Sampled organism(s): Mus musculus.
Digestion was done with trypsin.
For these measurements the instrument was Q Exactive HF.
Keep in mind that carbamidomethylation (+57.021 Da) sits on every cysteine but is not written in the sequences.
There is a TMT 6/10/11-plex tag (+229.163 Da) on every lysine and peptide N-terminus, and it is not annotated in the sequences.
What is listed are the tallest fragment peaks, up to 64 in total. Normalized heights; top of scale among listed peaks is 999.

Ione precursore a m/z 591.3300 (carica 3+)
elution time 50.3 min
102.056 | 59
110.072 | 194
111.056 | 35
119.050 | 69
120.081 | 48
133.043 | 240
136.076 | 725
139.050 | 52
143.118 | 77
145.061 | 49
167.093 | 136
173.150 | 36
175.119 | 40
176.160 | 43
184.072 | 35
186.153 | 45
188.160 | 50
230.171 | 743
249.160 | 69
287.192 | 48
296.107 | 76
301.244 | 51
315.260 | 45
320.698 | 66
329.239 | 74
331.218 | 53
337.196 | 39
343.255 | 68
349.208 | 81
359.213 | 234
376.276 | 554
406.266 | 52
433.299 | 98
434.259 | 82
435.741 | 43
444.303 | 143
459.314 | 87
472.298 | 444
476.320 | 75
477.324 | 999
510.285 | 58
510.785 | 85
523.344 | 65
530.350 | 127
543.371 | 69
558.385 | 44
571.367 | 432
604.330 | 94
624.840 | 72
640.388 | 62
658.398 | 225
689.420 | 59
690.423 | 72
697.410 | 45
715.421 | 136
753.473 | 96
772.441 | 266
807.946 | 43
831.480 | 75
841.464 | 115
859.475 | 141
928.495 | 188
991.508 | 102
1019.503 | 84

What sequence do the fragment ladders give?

The 3+ precursor ion, m/z 591.3300, has neutral mass 1770.968 Da.

y series, C-terminal residue first, counted from water plus a proton (19.018):
y1 376.276: +357.258 = K(+229.16)
y2 477.324: +101.048 = T
y4 753.473: +276.149 = possibly L/I + Y
Spacing between the final y ion and MH+: 1018.50 = a gap of unknown composition

In the b series, reading runs from the N-terminus and begins at a proton (1.007):
b1 359.213: +358.206 = E with the terminal +229.16
b2 472.298: +113.085 = L/I
b3 571.367: +99.069 = V
b4 658.398: +87.031 = S
b5 715.421: +57.023 = G
b6 772.441: +57.020 = G
b7 859.475: +87.034 = S
b8 1019.503: +160.028 = C(+57.02)

Result: ELVSGGSC{276.149}TK, incomplete where a mass is shown. Leu and Ile weigh the same, so both are written L.

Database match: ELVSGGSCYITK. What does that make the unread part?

276.149: YI, 276.147 by calculation
The whole peptide comes to 1770.959 Da, against 1770.968 measured.

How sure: high
Peak identities: E immonium 102.056, C(cam) immonium 133.043, Y immonium 136.076, int(SG) 145.061, whole tag 230.171, y3-NH3++ 287.192, a1 331.218, b1 359.213, y1 376.276, a2 444.303, y2-H2O 459.314, b2 472.298, y2 477.324, a3 543.371, b3 571.367, b4-H2O 640.388, b4 658.398, b5-H2O 697.410, b5 715.421, y4 753.473, b6 772.441, a7 831.480, b7-H2O 841.464, b7 859.475, a8 991.508, b8 1019.503